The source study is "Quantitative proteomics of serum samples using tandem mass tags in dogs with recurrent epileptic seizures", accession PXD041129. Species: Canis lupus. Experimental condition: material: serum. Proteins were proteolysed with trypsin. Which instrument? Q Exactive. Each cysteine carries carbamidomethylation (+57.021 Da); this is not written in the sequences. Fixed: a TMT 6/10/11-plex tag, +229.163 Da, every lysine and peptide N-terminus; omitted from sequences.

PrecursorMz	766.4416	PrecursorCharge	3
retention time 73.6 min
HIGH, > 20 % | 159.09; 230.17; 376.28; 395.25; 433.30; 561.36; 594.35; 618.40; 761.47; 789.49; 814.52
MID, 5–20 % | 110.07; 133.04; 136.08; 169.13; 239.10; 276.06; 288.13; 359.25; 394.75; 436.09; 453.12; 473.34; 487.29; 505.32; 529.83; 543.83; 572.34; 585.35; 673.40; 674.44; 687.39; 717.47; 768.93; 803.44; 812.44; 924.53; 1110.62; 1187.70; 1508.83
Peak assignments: 136.08 is immonium Y | 159.09 is immonium W | 230.17 is cleaved tag | 288.13 is internal-TW | 376.28 is y1 | 395.25 is b3(2+) | 433.30 is y2 | 487.29 is b5(2+) | 543.83 is b6(2+) | 561.36 is y3 | 585.35 is b7-18(2+) | 594.35 is b7(2+) | 674.44 is y4 | 687.39 is b8(2+) | 761.47 is y5 | 768.93 is b9(2+) | 789.49 is b3 | 803.44 is b10-18(2+) | 812.44 is b10(2+) | 924.53 is y6 | 1110.62 is y7 | 1187.70 is b7 | 1508.83 is y11
Sequence: KSDPSLTWYSLQGK
Confidence in the match: confident
Also possible: n/a
Mods: only the fixed ones
Calculated mass: 2296.3036 Da
Precursor mass error: -0.3 ppm
Intensity explained: 69%
Backbone bonds with an ion: 10 of 13
Observed mass: 2296.303 Da
Order taken from the database: K1-D3, P4-S5